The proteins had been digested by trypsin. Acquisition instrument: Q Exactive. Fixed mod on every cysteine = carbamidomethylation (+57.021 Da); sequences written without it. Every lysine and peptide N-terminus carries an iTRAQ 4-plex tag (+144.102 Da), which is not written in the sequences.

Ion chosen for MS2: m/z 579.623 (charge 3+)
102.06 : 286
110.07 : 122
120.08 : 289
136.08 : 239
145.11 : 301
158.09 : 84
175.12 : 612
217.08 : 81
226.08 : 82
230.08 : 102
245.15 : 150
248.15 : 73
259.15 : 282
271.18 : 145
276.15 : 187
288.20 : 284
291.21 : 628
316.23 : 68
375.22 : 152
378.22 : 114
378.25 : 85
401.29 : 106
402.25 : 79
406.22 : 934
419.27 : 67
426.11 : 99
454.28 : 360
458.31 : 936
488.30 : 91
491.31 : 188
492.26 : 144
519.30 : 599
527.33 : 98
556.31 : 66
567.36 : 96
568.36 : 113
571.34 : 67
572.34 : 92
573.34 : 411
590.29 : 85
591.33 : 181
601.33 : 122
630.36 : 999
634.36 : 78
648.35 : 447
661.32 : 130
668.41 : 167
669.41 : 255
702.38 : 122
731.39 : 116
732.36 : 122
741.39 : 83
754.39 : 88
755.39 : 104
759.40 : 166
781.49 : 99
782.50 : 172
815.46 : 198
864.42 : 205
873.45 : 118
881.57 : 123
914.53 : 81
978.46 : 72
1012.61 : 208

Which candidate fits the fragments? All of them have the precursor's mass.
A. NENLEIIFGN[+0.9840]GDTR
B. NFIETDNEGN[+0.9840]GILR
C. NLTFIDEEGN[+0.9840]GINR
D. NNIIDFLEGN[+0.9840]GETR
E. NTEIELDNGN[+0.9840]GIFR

Best fit: B
A count of matched b and y ions gives 2 for A, 14 for B, 3 for C, 2 for D and 2 for E.

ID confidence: very high
Fragment annotation: 102.06 = immonium E, 120.08 = immonium F, 145.11 = intact tag, 158.09 = y1-NH3, 175.12 = y1, 217.08 = internal-TD, 230.08 = internal-DN, 259.15 = b1, 271.18 = y2-NH3, 288.20 = y2, 378.22 = a2, 401.29 = y3, 406.22 = b2, 458.31 = y4, 491.31 = a3, 519.30 = b3, 556.31 = y5-NH3, 573.34 = y5, 630.36 = y6, 648.35 = b4, 731.39 = b5-H2O, 732.36 = b5-NH3, 741.39 = y7-H2O, 759.40 = y7, 864.42 = b6, 873.45 = y8, 978.46 = b7